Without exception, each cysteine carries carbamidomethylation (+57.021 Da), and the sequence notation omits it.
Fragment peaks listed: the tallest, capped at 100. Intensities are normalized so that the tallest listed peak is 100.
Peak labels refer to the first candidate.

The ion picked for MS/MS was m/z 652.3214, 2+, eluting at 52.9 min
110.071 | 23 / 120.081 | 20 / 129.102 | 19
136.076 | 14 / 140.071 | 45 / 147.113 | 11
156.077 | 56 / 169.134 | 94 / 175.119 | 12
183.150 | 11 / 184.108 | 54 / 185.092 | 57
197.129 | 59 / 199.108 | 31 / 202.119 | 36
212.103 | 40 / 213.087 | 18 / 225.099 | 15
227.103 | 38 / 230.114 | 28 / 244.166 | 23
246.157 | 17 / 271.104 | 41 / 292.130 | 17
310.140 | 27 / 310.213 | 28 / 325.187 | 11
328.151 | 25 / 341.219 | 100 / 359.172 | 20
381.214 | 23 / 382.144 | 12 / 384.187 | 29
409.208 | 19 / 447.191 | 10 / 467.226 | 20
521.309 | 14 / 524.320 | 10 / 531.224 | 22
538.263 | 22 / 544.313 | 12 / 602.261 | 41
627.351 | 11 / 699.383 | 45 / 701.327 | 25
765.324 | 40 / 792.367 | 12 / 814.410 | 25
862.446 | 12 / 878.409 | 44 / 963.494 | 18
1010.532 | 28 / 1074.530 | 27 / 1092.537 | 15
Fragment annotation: 156.077 is y1+ +H; 271.104 is y2+ +D; 384.187 is y3+ +L; 531.224 is y4+ +M[Oxidation]; 602.261 is y5+ +A; 765.324 is y6+ +Y; 878.409 is y7+ +L; 1074.530 is y9+ +PV; 230.114 is b2+ +QT; 467.226 is y4-CH4SO+; 538.263 is y5-CH4SO+; 701.327 is y6-CH4SO+; 814.410 is y7-CH4SO+; 1010.532 is y9-CH4SO+; 212.103 is b2-H2O+; 213.087 is b2-NH3+; 310.140 is b3-NH3+; 409.208 is b4-NH3+; 521.309 is b5-H2O+; 202.119 is a2+; 310.213 is int(PVL); 382.144 is int(YAM[Oxidation]); 447.191 is int(AM[Oxidation]LD); 544.313 is int(PVLYA); 110.071 is imm. H; 136.076 is imm. Y
Candidate: QTPVLYAM[Oxidation]LDH
Match probability: 99%
Also possible: none found
Calculated mass: 1302.6278 Da; Mass error: +0.3 ppm; Explained intensity: 46%; Bond coverage: 8 of 10; Protein's organism: Homo sapiens; Neutral mass: 1302.628 Da; Stretches of unproven order: Q1-T2, P3-V4

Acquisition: Taxon: Homo sapiens. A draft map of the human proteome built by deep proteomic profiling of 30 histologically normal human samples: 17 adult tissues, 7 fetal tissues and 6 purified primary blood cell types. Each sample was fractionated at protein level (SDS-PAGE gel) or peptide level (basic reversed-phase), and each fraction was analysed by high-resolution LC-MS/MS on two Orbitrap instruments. The sample: clinical group: histologically normal; time: adult; material: spinal cord; extract: SDS-PAGE gel protein fractionation; method: gel fractionation, LTQ Orbitrap Elite; fraction: 20. Fragmentation: HCD.